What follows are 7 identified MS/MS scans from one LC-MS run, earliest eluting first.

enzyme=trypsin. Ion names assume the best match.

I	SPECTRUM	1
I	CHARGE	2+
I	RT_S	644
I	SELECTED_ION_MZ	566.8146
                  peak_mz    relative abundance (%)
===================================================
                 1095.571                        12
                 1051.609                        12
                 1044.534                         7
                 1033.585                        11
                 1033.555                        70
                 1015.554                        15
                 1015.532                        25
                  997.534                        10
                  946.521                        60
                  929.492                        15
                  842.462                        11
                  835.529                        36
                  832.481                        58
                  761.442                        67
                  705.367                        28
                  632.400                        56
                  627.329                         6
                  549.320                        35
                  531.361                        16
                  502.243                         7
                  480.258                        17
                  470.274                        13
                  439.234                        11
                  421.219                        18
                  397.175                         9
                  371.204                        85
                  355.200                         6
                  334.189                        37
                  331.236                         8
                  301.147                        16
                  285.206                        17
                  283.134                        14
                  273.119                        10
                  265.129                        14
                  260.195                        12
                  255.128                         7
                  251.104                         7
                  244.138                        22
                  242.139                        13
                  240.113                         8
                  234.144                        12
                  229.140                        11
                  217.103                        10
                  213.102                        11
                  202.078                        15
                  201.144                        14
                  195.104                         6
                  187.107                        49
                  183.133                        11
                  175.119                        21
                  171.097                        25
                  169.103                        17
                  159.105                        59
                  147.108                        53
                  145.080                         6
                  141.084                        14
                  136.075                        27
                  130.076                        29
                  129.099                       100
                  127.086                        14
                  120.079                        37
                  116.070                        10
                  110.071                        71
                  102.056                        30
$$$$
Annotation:
y10	1033.555
y7	761.442
y9	946.521
y8	832.481
y6	632.400
b2	187.107
Imm-E	102.056
y10-H2O	1015.532
b3	301.147
y9-NH3	929.492
y2	260.195
int(SNA)	273.119
y3	331.236
Top hit: VSNAETISAIK
ID confidence: 99%
Formula: C48H85N13O18 | Monoisotopic mass: 1131.6136 Da | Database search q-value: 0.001 | Neutral mass: 1131.615 Da

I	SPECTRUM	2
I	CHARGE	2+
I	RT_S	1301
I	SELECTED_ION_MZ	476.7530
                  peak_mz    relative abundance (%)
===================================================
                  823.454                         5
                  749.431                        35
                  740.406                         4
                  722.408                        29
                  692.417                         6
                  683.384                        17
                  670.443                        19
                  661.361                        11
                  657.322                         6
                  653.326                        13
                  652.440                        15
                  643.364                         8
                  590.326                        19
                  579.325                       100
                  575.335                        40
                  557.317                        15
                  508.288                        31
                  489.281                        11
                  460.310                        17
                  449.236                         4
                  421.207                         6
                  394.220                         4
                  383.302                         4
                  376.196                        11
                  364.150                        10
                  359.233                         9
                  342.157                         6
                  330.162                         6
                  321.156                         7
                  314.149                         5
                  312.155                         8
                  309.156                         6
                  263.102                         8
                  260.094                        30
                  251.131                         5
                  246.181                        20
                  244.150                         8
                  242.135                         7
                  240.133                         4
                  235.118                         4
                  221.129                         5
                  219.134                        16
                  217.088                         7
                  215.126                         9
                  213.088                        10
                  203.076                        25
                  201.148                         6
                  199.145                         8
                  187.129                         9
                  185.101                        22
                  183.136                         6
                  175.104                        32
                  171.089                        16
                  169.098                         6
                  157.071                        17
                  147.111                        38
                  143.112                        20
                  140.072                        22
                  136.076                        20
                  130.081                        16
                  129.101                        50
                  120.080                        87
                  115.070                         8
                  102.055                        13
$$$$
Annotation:
Imm-F	120.080
y1-H2O	129.101
y5	575.335
y1	147.111
y6	722.408
y2	246.181
y4	460.310
a1	102.055
int(TFD)	364.150
b2-H2O	213.088
int(DTI-H2O)	312.155
int(DTI)	330.162
y7	823.454
Top hit: ETFDTIVK
ID confidence: 99%
Formula: C43H69N9O15 | Monoisotopic mass: 951.4913 Da | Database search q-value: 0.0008 | Neutral mass: 951.491 Da

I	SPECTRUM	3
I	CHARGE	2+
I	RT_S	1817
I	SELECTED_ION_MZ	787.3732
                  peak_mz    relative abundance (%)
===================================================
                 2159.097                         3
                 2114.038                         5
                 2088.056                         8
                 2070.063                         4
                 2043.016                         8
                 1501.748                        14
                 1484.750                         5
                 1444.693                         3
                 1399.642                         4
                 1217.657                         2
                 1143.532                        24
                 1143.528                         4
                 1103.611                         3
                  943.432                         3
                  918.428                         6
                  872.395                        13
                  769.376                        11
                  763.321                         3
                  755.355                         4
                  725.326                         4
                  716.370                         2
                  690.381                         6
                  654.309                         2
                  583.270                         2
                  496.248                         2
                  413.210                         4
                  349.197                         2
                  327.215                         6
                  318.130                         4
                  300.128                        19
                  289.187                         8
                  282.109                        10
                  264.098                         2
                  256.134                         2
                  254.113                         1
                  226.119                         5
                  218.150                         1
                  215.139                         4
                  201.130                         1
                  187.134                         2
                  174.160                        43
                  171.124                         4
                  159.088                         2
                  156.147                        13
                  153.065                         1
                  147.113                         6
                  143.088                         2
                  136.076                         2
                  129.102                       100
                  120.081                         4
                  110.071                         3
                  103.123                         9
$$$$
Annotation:
y1-H2O	129.102
y10	1143.532
y8	918.428
y1	147.113
y7	755.355
b3	318.130
y13	1444.693
y6	654.309
Imm-Y	136.076
y5	583.270
y2	218.150
Top hit: (ac)-SSTLPQYTASDYAK
ID confidence: 90%
Formula: C69H104N16O26 | Monoisotopic mass: 1572.7308 Da | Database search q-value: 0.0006 | Neutral mass: 1572.732 Da

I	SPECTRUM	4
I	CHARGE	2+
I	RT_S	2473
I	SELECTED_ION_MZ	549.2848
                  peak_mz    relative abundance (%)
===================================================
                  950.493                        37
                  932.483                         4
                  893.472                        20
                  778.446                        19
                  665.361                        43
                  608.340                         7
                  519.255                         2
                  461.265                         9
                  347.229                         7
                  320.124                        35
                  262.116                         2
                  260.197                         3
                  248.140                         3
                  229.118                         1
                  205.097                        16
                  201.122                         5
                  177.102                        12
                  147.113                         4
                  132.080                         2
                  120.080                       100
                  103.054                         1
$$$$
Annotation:
Imm-F	120.080
y6	665.361
y9	950.493
b3	320.124
y8	893.472
y7	778.446
b2	205.097
a2	177.102
y5	608.340
y3	347.229
int(SL)	201.122
y9-H2O	932.483
y1	147.113
y2	260.197
int(FN)	262.116
int(DL)	229.118
Top hit: FGDLGFNSLK
ID confidence: 99%
Formula: C51H76N12O15 | Monoisotopic mass: 1096.5553 Da | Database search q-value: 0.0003 | Neutral mass: 1096.555 Da

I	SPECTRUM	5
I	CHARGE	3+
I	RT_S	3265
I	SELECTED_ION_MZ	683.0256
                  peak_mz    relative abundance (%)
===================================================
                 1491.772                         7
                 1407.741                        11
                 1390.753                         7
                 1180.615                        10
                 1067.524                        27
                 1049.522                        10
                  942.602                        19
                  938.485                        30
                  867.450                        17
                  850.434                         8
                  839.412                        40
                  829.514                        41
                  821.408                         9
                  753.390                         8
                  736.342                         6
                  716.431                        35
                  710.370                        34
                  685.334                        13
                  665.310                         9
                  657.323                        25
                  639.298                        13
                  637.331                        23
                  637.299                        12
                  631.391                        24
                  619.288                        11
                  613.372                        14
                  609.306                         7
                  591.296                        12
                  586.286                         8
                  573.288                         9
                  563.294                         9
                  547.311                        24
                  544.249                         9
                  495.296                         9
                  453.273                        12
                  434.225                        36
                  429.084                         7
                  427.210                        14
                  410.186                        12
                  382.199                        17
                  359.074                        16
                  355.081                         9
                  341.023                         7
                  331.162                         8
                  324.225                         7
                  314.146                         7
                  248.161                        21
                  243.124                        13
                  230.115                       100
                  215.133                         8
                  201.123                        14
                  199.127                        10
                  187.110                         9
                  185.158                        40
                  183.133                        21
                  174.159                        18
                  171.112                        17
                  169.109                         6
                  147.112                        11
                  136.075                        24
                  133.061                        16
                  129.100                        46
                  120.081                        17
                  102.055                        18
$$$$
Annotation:
y7	839.412
y4	434.225
y6	710.370
y8	938.485
y9	1067.524
b7	657.323
y5	547.311
Imm-Y	136.075
y2	248.161
Imm-E	102.055
b9	867.450
b7-H2O	639.298
int(PLIE)	453.273
y1	147.112
y9-H2O	1049.522
y10	1180.615
y7-H2O	821.408
b6	586.286
b9-NH3	850.434
y12	1390.753
Top hit: VIDSNGAPLIEVEYLGETK
ID confidence: 99%
Formula: C91H147N21O32 | Monoisotopic mass: 2046.0521 Da | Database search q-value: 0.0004 | Neutral mass: 2046.055 Da

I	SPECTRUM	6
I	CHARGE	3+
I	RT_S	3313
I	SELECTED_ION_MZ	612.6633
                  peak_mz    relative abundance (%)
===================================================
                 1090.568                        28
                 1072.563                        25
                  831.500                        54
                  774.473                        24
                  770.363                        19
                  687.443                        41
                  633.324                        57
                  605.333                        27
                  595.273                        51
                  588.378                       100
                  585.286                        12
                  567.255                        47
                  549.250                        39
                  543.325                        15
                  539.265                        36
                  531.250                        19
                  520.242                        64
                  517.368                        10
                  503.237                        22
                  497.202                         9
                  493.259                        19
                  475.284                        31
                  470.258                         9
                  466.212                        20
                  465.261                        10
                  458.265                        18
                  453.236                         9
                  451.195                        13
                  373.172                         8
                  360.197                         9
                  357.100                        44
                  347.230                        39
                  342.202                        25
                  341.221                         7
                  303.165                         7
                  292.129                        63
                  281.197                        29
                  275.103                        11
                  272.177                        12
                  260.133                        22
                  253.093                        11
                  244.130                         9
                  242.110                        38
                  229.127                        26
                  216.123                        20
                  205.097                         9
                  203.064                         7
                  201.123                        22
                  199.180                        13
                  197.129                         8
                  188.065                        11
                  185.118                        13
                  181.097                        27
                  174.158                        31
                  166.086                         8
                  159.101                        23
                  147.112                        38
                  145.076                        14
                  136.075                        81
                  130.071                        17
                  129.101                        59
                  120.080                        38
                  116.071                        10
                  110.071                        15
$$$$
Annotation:
y5	588.378
Imm-Y	136.075
b4	520.242
b2	292.129
y1-H2O	129.101
b5	633.324
y8	831.500
y6	687.443
y3	347.230
y1	147.112
y4	475.284
y11	1090.568
a5	605.333
int(LDL)	342.202
y11-H2O	1072.563
y7	774.473
int(SI)	201.123
y4-NH3	458.265
b2-NH3	275.103
int(QLDL)	470.258
int(GSV)	244.130
int(IGSD)	373.172
int(VIQ)	341.221
Top hit: YQLDLIGSDGSVIQSIK
ID confidence: 99%
Formula: C81H134N20O28 | Monoisotopic mass: 1834.9676 Da | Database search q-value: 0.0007 | Neutral mass: 1834.968 Da

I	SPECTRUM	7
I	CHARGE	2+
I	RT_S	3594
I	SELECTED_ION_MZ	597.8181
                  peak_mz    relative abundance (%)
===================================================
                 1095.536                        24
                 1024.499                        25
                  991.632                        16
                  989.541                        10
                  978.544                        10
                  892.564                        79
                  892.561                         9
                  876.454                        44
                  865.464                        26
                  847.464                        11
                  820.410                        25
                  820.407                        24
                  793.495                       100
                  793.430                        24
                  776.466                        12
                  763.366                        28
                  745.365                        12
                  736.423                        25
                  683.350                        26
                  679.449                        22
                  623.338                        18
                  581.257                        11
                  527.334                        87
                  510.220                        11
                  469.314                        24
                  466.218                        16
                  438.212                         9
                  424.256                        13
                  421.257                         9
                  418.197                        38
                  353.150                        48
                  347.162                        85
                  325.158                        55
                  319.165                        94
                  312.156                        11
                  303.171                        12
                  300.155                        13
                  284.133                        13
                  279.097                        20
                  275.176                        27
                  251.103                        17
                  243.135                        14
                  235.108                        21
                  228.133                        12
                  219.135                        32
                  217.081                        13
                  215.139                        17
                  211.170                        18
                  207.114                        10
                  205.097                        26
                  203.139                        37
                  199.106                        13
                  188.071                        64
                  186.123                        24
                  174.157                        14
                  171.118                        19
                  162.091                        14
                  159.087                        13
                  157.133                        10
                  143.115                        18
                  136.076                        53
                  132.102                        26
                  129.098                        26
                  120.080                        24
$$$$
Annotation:
y7	865.464
y6	736.423
Imm-F	120.080
y5	623.338
b2	217.081
y5-H2O++	303.171
b3-H2O	312.156
y8	978.544
Top hit: DTLEIFDLTK
ID confidence: 90%
Formula: C54H87N11O19 | Monoisotopic mass: 1193.6180 Da | Neutral mass: 1193.622 Da